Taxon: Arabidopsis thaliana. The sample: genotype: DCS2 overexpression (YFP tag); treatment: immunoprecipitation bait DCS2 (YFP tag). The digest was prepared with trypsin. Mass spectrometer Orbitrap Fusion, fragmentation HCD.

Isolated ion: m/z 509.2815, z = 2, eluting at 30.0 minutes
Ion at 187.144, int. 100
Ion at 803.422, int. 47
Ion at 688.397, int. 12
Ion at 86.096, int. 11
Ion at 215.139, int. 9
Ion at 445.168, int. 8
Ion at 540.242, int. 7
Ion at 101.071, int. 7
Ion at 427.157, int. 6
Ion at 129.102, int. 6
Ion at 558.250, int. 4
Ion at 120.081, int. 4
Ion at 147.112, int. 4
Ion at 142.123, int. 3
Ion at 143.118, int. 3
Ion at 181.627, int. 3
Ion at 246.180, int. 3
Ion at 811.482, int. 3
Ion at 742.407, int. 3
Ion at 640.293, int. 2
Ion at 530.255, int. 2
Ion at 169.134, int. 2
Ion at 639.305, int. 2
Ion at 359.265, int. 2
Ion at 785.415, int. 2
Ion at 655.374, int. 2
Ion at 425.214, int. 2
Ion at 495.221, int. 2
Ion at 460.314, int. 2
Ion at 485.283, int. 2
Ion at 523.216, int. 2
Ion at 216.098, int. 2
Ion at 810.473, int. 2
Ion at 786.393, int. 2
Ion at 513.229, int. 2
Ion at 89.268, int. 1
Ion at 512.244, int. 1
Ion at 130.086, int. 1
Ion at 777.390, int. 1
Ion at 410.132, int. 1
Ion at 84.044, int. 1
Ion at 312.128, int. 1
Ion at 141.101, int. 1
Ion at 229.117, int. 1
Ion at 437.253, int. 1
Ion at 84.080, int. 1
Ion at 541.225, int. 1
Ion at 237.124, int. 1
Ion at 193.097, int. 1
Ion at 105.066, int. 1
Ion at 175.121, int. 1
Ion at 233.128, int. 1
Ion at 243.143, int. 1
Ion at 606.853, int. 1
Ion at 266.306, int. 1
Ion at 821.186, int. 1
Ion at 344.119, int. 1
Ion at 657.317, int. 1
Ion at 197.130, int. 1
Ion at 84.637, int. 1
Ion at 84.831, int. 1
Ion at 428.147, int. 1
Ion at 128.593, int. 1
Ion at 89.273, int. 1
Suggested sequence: TIDGGNTIVK [firm]
Formula: C43H76N12O16; Monoisotopic mass: 1016.5502 Da; Error: -1.7 ppm; Intensity explained: 72%; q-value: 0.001; Precursor neutral mass: 1016.548 Da; Residues the ladder does not order: T1-I2, G4-N6
Fragment annotation: a2 = 187.144, y8 = 803.422, y7 = 688.397, imm(L/I) = 86.096, b2 = 215.139, b6-H2O = 540.242, y1-H2O = 129.102, b6 = 558.250, y1 = 147.112, y2 = 246.180, a6 = 530.255, y3 = 359.265, y8-H2O = 785.415, y4 = 460.314, int(NT) = 216.098, y8-NH3 = 786.393, y1-NH3 = 130.086, int(ID) = 229.117, imm(K-NH3) = 84.080, b6-NH3 = 541.225, int(DGGN) = 344.119, b2-H2O = 197.130